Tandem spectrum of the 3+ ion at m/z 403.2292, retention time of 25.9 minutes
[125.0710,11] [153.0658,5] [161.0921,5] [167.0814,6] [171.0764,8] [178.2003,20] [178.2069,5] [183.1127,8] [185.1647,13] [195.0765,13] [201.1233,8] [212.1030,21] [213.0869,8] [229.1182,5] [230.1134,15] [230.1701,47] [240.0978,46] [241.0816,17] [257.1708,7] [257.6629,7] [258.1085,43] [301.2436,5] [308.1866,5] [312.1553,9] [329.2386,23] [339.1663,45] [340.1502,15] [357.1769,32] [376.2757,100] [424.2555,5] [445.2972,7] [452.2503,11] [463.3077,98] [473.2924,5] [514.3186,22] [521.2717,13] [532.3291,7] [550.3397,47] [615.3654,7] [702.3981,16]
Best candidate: QEVISTSSK[+229.1629]
Confidence: confident, 99%
Mods: a TMT 6/10/11-plex tag on K9
Molecular formula: C48[13C]4H91N12[15N]O19
Calculated mass: 1206.6659 Da
Precursor mass error: -0.1 ppm
Share of listed intensity explained: 70%
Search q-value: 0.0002
From protein: Small ribosomal subunit protein RACK1 (Rack1, P68040)
Species: Mus musculus
Observed mass: 1206.666 Da
Ions assigned: 183.1127 (int(IS-H2O)), 201.1233 (int(IS)), 229.1182 (int(EV)), 230.1134 (a2), 230.1701 (whole tag), 240.0978 (b2-H2O), 241.0816 (b2-NH3), 258.1085 (b2), 339.1663 (b3-H2O), 340.1502 (b3-NH3), 357.1769 (b3), 376.2757 (y1), 445.2972 (y2-H2O), 452.2503 (b4-H2O), 463.3077 (y2), 532.3291 (y3-H2O), 550.3397 (y3)

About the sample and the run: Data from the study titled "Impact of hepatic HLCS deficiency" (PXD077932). The biological material was derived from Mus musculus. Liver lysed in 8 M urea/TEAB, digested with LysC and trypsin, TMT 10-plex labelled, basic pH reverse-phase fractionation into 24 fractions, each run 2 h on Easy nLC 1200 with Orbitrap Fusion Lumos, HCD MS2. Sample conditions: run type: fraction series; material: liver; genotype: Hlcs floxed; time: 24 h fasted; tmt mix: eGFP-injected control and iCre-injected Hlcs liver knockout; fraction: 6. enzyme=trypsin. Instrument: Orbitrap Fusion Lumos, HCD.